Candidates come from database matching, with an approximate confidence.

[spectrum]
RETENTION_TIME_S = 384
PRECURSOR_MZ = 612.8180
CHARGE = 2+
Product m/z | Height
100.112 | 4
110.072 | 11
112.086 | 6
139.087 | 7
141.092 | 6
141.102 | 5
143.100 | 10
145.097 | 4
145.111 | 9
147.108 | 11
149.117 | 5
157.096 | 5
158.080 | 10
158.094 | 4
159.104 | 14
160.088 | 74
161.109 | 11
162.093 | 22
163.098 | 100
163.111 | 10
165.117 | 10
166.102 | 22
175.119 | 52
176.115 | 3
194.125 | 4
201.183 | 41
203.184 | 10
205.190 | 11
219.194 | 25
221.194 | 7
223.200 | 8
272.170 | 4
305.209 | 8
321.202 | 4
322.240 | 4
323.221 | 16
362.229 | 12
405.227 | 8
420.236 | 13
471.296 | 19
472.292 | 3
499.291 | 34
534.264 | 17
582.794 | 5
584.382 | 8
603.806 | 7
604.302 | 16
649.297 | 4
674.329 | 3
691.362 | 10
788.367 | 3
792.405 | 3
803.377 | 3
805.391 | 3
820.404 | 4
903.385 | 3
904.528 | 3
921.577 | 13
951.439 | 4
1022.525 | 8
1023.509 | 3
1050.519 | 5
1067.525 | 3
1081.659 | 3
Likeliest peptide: (itraq8)-DRDEMVR, probability 99%
PTMs: an iTRAQ 8-plex tag on the N-terminus; Formula: C42[13C]7H85N16[15N]O17S; Precursor mass error: -1.7 ppm; Matched intensity: 22%; Measured neutral mass: 1223.621 Da; Residues whose order the peaks leave open: none
Fragment assignments:
* 175.119 = y1
* 405.227 = y3
* 534.264 = y4
* 649.297 = y5
* 805.391 = y6
* 420.236 = b1
* 691.362 = b3
* 820.404 = b4
* 951.439 = b5
* 1050.519 = b6
* 158.094 = y1-NH3
* 788.367 = y6-NH3
* 674.329 = b3-NH3
* 803.377 = b4-NH3
* 792.405 = a4
* 603.806 = parent-H2O(2+)
* 604.302 = parent-NH3(2+)
* 112.086 = imm. R-NH3
* 305.209 = cleaved tag

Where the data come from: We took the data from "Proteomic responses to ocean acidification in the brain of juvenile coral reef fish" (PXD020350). The origin of the sample is Acanthochromis polyacanthus. Experimental condition: material: whole brain; time: juvenile, 5 weeks old; extract: protein, tryptic peptides, SCX fractionated; mixed channels: control and elevated CO2 (short-term, long-term, inter-generational) for sensitive and tolerant parental phenotypes. The enzyme used for digestion was trypsin. The data come from Q Exactive HF.